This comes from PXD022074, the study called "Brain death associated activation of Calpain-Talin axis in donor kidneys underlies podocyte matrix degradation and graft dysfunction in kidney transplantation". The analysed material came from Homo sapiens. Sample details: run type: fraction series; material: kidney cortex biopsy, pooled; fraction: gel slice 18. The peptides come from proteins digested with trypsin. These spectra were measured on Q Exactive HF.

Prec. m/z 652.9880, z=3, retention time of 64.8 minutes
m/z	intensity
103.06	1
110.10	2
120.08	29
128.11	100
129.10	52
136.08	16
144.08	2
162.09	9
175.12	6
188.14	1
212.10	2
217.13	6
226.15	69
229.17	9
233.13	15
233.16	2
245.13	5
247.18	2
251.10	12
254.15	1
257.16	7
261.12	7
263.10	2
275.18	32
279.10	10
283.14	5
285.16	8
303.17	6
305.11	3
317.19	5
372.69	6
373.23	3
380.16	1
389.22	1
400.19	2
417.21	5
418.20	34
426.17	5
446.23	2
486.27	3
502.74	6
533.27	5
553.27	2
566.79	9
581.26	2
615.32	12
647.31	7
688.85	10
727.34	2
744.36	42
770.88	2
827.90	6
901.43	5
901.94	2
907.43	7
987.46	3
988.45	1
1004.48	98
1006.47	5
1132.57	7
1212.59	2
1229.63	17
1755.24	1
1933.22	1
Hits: {"(ac)-LFDYFPKPYPNSEAAR": "probable"}
Mods: acetylation on the N-terminus
Error: +0.2 ppm
Backbone bonds with an ion: 14 of 15
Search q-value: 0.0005
Protein: Cytochrome c1, heme protein, mitochondrial (CYC1, P08574)
Precursor neutral mass: 1955.942 Da
Order not fixed by the main ion series: none
Peak assignments:
ion	m/z
imm F	120.08
a_1	128.11
imm Y	136.08
y_1	175.12
internal PN	212.10
internal FP-CO	217.13
internal PK	226.15
internal PY-CO	233.13
internal FP	245.13
internal DY-CO	251.10
internal PY	261.12
internal FD	263.10
a_2	275.18
internal DY	279.10
b_2-H2O	285.16
b_2	303.17
y_3	317.19
y_7++	372.69
internal KPY	389.22
b_3-H2O	400.19
b_3	418.20
internal FDY	426.17
y_4	446.23
internal PKPY	486.27
y_9++	502.74
y_5	533.27
a_4	553.27
y_10++	566.79
b_4	581.26
y_11++	615.32
y_6	647.31
y_12++	688.85
y_7	744.36
y_14++	827.90
y_15++	901.43
y_8	907.43
y_9-NH3	987.46
y_9	1004.48
y_10	1132.57
y_11-NH3	1212.59
y_11	1229.63